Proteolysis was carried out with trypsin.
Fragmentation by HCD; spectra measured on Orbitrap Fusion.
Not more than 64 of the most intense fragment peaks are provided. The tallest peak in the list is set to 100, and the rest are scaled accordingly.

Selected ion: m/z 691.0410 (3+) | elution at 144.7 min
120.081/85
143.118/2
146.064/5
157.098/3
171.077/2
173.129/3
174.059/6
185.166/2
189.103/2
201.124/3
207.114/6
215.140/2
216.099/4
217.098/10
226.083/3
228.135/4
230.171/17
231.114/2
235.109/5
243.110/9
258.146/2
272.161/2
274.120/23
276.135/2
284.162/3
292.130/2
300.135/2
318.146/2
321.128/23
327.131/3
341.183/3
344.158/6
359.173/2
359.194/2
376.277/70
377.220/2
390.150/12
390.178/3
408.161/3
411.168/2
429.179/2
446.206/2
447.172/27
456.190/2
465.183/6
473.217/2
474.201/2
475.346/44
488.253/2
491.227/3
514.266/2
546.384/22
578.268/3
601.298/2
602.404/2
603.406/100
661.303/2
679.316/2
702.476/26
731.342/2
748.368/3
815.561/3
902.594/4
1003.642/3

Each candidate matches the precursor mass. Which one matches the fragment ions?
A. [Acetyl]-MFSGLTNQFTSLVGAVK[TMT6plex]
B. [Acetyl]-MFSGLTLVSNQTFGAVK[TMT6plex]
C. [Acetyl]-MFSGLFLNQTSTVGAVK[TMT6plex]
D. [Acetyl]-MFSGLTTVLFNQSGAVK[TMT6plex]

Pick A, [Acetyl]-MFSGLTNQFTSLVGAVK[TMT6plex]. Counting the matched b and y ions gives 14 for A, 10 for B, 10 for C and 10 for D.

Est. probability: 99%
Peaks accounted for: y4 603.406, F immonium 120.081, y1 376.277, y2 475.346, b4-H2O 447.172, y5 702.476, b2 321.128, internal FSG-H2O 274.120, y3 546.384, whole tag 230.171, b3-H2O 390.150, internal FS-H2O 217.098, internal NQ 243.110, internal TNQ 344.158, internal FS-CO 207.114, b1 174.059, b4 465.183, a1 146.064, internal FS 235.109, y7 902.594, internal TN 216.099, internal VGA 228.135, y6 815.561, internal TNQF 491.227, internal VG 157.098, internal NQF 390.178, b5 578.268, y8 1003.642, b3 408.161, internal SL-CO 173.129, internal SL 201.124, internal GLT 272.161, internal SGLT 359.194, internal FSG 292.130, b6 679.316, internal QF 276.135, internal LT 215.140, b6-H2O 661.303, internal SGL 258.146